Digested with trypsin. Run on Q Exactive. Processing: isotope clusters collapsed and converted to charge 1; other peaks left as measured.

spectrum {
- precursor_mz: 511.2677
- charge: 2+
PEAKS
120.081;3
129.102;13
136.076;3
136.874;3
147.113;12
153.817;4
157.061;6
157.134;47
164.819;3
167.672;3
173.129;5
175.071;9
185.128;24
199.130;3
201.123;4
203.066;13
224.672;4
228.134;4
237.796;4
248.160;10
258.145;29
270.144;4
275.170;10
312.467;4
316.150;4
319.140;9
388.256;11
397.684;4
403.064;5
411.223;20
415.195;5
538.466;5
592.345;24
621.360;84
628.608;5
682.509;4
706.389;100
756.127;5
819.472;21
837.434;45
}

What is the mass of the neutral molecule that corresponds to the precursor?
Mass (neutral) 1020.521 Da, computed as (m/z − 1.00728) × 2.

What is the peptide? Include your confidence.
SDINGFLQK
Estimated confidence: 99%

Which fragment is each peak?
706.39 y6
258.15 y2-NH3
592.35 y5
819.47 y7
203.07 b2
129.10 y1-H2O
147.11 y1
388.26 y3
275.17 y2
319.14 NGF internal
175.07 a2
228.13 IN internal
316.15 b3
120.08 immonium F

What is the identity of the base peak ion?
The peak at m/z 706.389 belongs to y6, i.e. the last 6 residues (NGFLQK), charge 1+.

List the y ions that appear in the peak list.
y1, y2, y3, y5, y6 and y7.